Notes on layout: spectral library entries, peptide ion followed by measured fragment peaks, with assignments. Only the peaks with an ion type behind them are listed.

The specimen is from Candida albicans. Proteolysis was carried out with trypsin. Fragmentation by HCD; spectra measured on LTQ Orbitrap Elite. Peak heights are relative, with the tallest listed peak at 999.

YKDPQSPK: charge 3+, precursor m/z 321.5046
[101.072,56] = Imm-Q
[101.108,41] = Imm-K
[129.103,625] = y1-H2O
[130.087,186] = y1-NH3
[136.077,999] = Imm-Y
[147.114,310] = y1
[157.098,82] = y3-H2O++
[185.094,85] = int SP
[226.120,149] = int PQ
[226.155,79] = y2-H2O
[244.130,44] = int KD
[244.167,278] = y2
[270.147,38] = y5-NH3++
[275.141,30] = b2-NH3
[278.659,37] = y5++
[292.167,98] = b2
[313.152,44] = int PQS
[331.200,192] = y3
[390.168,41] = b3-NH3
[391.708,61] = y7-NH3++
[400.226,45] = y7++
[407.194,163] = b3
[442.234,143] = y4-NH3
[556.315,124] = y5
Posterior probability: 0.99

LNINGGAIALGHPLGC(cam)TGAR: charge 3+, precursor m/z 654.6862
[110.072,368] = Imm-H
[175.120,169] = y1
[200.140,287] = a2
[211.108,247] = b2-NH3
[228.136,999] = b2
[242.151,70] = int GAI
[300.131,172] = int NGGA
[341.221,81] = b3
[605.314,113] = y12++
[621.278,112] = y6
[661.855,77] = y13++
[754.398,140] = y16++
[811.418,144] = y17++
[831.419,766] = y8
[968.485,119] = y9
[1025.501,371] = y10
[1138.585,167] = y11
[1209.623,185] = y12
Posterior probability: 0.99

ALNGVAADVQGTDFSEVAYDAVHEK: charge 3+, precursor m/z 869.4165
[101.072,195] = Imm-Q
[110.072,425] = Imm-H
[120.082,828] = Imm-F
[129.103,339] = y1-H2O
[136.077,625] = Imm-Y
[147.114,359] = y1
[157.135,943] = a2
[185.130,515] = b2
[228.136,424] = int GVA
[258.110,651] = int AAD
[271.142,638] = int NGV
[286.141,168] = int ADV
[299.174,236] = b3
[342.179,420] = int NGVA
[356.195,517] = b4
[357.178,233] = int VAAD
[396.189,227] = y3-NH3
[413.215,999] = y3
[512.286,199] = y4
[583.325,374] = y5
[698.350,374] = y6
[861.415,507] = y7
[932.448,877] = y8
[1031.522,377] = y9
[1247.598,340] = y11
[1394.677,222] = y12
[1667.768,396] = y15
Posterior probability: 0.90

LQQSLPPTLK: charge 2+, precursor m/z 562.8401
[101.072,142] = Imm-Q
[129.103,999] = y1-H2O
[130.087,227] = y1-NH3
[147.114,392] = y1
[225.125,88] = b2-NH3
[242.151,149] = b2
[260.198,103] = y2
[458.300,186] = y4
[555.354,331] = y5
Posterior probability: 0.99

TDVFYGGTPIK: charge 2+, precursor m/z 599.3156
[120.082,575] = Imm-F
[129.103,543] = y1-H2O
[130.087,218] = y1-NH3
[136.077,999] = Imm-Y
[147.114,462] = y1
[183.150,209] = int PI-CO
[189.088,256] = a2
[211.145,125] = int PI
[217.083,751] = b2
[219.150,256] = int VF-CO
[247.146,136] = int VF
[260.198,104] = y2
[316.152,259] = b3
[357.252,497] = y3
[572.345,276] = y6
[735.408,366] = y7
[882.476,288] = y8
[981.542,123] = y9
Posterior probability: 0.99